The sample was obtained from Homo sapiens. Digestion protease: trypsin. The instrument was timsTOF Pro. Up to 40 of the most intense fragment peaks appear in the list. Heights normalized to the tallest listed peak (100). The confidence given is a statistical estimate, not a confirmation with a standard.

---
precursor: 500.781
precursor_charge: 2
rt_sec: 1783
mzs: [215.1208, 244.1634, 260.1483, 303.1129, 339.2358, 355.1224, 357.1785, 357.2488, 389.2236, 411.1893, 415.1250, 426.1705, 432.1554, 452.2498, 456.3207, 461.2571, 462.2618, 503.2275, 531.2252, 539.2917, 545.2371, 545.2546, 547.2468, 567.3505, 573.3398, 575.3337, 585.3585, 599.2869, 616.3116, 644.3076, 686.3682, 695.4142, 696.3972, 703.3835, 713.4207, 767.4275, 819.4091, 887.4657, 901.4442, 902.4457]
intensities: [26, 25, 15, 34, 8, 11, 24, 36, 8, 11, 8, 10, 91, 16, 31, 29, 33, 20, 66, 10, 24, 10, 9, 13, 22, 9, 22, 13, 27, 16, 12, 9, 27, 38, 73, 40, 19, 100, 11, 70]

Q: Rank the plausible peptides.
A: {"IC(+71.04)QEVLPK": "99%"}

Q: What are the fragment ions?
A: {"y2 +PK": 244.16, "y3 +L": 357.25, "y4 +V": 456.32, "y5 +E": 585.36, "y6 +Q": 713.42, "y7 +C(+71.04)": 887.47, "b4": 545.24, "b5 +V": 644.31, "y3-H2O": 339.24, "y5-H2O": 567.35, "y6-H2O": 695.41, "y6-NH3": 696.40, "a5": 616.31, "internal QEV": 357.18, "internal C(+71.04)QE": 432.16, "internal C(+71.04)QEV": 531.23}